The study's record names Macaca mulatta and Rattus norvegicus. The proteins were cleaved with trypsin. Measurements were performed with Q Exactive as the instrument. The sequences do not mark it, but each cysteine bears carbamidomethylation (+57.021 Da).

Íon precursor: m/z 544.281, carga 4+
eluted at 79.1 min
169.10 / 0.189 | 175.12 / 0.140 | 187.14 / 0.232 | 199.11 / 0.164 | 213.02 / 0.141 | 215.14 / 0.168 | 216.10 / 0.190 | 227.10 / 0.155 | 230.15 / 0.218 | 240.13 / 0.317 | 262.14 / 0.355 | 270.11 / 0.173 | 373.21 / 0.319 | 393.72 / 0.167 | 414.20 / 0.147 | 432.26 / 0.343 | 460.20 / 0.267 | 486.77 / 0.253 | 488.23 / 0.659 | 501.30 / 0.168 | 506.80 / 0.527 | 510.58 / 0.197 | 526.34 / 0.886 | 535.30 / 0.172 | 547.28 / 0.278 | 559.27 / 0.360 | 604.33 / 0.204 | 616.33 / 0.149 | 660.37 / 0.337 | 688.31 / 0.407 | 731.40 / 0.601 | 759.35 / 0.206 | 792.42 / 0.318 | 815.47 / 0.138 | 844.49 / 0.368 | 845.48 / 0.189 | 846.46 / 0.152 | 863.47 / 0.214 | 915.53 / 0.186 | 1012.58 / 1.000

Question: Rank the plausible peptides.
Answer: KTDDVEATSSQPALALDERK
ID confidence: 0.99

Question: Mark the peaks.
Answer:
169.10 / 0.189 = int PA | 175.12 / 0.140 = unknown | 187.14 / 0.232 = unknown | 199.11 / 0.164 = unknown | 213.02 / 0.141 = unknown | 215.14 / 0.168 = unknown | 216.10 / 0.190 = int SQ | 227.10 / 0.155 = unknown | 230.15 / 0.218 = b2 | 240.13 / 0.317 = unknown | 262.14 / 0.355 = unknown | 270.11 / 0.173 = unknown | 373.21 / 0.319 = unknown | 393.72 / 0.167 = unknown | 414.20 / 0.147 = unknown | 432.26 / 0.343 = y3 | 460.20 / 0.267 = b4 | 486.77 / 0.253 = unknown | 488.23 / 0.659 = unknown | 501.30 / 0.168 = unknown | 506.80 / 0.527 = y9(2+) | 510.58 / 0.197 = unknown | 526.34 / 0.886 = unknown | 535.30 / 0.172 = unknown | 547.28 / 0.278 = y4 | 559.27 / 0.360 = b5 | 604.33 / 0.204 = unknown | 616.33 / 0.149 = unknown | 660.37 / 0.337 = y5 | 688.31 / 0.407 = b6 | 731.40 / 0.601 = y6 | 759.35 / 0.206 = b7 | 792.42 / 0.318 = unknown | 815.47 / 0.138 = unknown | 844.49 / 0.368 = y7 | 845.48 / 0.189 = unknown | 846.46 / 0.152 = unknown | 863.47 / 0.214 = unknown | 915.53 / 0.186 = y8 | 1012.58 / 1.000 = y9

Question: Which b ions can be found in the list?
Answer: b2, b4, b5, b6 and b7.